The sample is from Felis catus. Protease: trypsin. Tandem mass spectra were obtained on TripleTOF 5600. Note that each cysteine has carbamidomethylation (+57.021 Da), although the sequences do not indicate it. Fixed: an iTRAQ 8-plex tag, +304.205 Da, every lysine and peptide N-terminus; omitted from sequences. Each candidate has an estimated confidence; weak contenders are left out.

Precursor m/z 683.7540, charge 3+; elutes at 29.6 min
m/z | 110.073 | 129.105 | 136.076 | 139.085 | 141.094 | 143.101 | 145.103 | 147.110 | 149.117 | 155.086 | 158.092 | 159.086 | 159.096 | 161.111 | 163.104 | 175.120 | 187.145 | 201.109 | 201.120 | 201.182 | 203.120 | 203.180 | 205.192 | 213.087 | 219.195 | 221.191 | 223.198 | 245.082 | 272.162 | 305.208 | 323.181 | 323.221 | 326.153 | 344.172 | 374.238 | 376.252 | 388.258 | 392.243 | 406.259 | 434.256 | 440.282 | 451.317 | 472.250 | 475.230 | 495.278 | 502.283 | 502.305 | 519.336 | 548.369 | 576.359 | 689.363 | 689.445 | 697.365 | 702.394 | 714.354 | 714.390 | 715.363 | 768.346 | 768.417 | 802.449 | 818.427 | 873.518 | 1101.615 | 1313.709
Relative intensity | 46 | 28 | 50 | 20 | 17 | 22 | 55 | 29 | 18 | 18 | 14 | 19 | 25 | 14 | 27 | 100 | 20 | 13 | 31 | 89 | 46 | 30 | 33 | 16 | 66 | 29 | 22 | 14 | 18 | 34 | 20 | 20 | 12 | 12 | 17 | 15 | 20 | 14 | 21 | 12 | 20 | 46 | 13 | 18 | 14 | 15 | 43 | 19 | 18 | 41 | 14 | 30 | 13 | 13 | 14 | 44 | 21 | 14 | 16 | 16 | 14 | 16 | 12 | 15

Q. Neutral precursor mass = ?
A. 2048.240 Da; that is (m/z − 1.00728) times 3.

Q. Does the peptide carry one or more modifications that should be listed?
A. No, none.

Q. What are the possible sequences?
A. TIGILTKPDLVDR - very strong

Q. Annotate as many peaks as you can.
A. 158.092 y1-NH3+, 175.120 y1+, 406.259 b1+, 502.305 y4+, 519.336 b2+, 548.369 a3+, 576.359 b3+, 689.445 b4+, 697.365 y6-NH3+, 714.390 y6+

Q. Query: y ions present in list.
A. y1, y4 and y6.

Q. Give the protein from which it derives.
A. Interferon-induced GTP-binding protein Mx1 (MX1, A0ABI7XYM1), residues 240 to 252.

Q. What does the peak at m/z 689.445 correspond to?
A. m/z 689.445 is labelled b4+, which refers to the first 4 residues (TIGI), charge 1+.

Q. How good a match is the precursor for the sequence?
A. The mass error is -2.6 ppm, as the calculated m/z is 683.7558.